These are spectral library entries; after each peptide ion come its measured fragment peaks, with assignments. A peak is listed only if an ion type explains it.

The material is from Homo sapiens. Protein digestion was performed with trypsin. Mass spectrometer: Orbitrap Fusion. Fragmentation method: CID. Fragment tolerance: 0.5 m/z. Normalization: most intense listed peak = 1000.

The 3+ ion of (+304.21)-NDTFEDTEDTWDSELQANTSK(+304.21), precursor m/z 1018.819
451.4;227 <y1>
538.3;208 <y2>
639.5;146 <y3>
735.5;228 <y4-H2O>
736.8;333 <b10++>
753.4;322 <y4>
806.5;94 <y5-H2O>
807.5;140 <y5-NH3>
821.1;226 <b11-H2O++>
824.5;306 <y5>
825.5;142 <y5 13C>
887.5;110 <b12++>
952.7;175 <y6>
964.5;120 <y14++>
986.6;269 <b14-H2O++>
1116.5;120 <b16++>
1142.7;103 <b17-H2O++>
1151.8;1000 <b17++>
1250.3;121 <b19-H2O++>
1256.6;114 <b8>
1259.3;642 <b19++>
1302.8;126 <b20++>
1472.7;124 <b10>
1473.7;95 <b10 13C>
1658.7;95 <b11>
Confidence: 99%

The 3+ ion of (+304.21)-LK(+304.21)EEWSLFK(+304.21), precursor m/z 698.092
418.3;221 <b1>
451.3;540 <y1>
490.3;340 <b3++>
554.9;921 <b4++>
598.4;682 <y2>
599.4;189 <y2 13C>
648.0;855 <b5++>
682.5;472 <b6-H2O++>
691.4;286 <b6++>
692.2;340 <precursor-H2O+++>
711.5;249 <y3>
739.0;570 <b7-H2O++>
748.0;1000 <b7++>
798.5;436 <y4>
799.6;113 <y4 13C>
821.6;453 <b8++>
837.8;388 <y8++>
984.6;375 <y5>
985.6;162 <y5 13C>
1113.6;90 <y6>
Confidence: 99%

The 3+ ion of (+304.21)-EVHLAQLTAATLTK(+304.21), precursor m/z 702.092
451.3;357 <y1>
452.2;104 <y1 13C>
548.4;104 <b7++>
552.4;661 <y2>
553.3;119 <y2 13C>
589.9;89 <b8-H2O++>
598.8;38 <b8++>
634.6;98 <b9++>
665.4;77 <y3>
670.1;354 <b10++>
711.6;250 <b11-H2O++>
720.7;202 <b11++>
748.4;49 <y4-H2O>
766.4;101 <y4>
768.1;1000 <b12-H2O++>
777.1;177 <b12++>
818.7;174 <b13-H2O++>
827.6;526 <b13++>
Confidence: 99%